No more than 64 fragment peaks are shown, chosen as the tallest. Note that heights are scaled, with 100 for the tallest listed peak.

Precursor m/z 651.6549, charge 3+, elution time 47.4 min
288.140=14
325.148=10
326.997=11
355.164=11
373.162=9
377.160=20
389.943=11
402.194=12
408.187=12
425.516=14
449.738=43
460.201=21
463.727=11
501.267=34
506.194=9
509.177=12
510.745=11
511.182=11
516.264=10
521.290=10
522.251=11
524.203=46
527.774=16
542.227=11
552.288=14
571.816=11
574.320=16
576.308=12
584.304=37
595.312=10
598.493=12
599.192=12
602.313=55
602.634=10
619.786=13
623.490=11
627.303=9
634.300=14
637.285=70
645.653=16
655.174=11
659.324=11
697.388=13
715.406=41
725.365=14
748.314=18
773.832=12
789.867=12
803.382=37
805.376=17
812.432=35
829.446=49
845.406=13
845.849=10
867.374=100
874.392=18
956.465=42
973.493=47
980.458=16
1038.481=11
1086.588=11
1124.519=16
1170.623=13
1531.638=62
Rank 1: KGESVTINSGLTEIM[+15.9949]DDK
How sure: 0.99
Formula: C80H137N21O33S; Monoisotopic mass: 1951.9408 Da; Precursor mass error: +1.0 ppm; Bond coverage: 10 of 17; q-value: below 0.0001; Measured neutral mass: 1951.943 Da; Residues whose order the peaks leave open: K1-S4, S9-G10, T12-E13, D16-K18
Assignments: 377.160 [y3+] | 524.203 [y4+] | 637.285 [y5+] | 867.374 [y7+] | 980.458 [y8+] | 1124.519 [y10+] | 619.786 [y11++] | 402.194 [b4+] | 501.267 [b5+] | 602.313 [b6+] | 715.406 [b7+] | 829.446 [b8+] | 973.493 [b10+] | 1086.588 [b11+] | 460.201 [y4-CH4SO+] | 506.194 [y4-H2O+] | 748.314 [y6-H2O+] | 803.382 [y7-CH4SO+] | 584.304 [b6-H2O+] | 697.388 [b7-H2O+] | 449.738 [b9-H2O++] | 956.465 [b10-NH3+] | 1170.623 [b12-NH3+] | 574.320 [a6+] | 645.653 [p-H2O+++]

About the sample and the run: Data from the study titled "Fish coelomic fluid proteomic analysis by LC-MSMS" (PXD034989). The digestion used trypsin. Run on timsTOF Pro.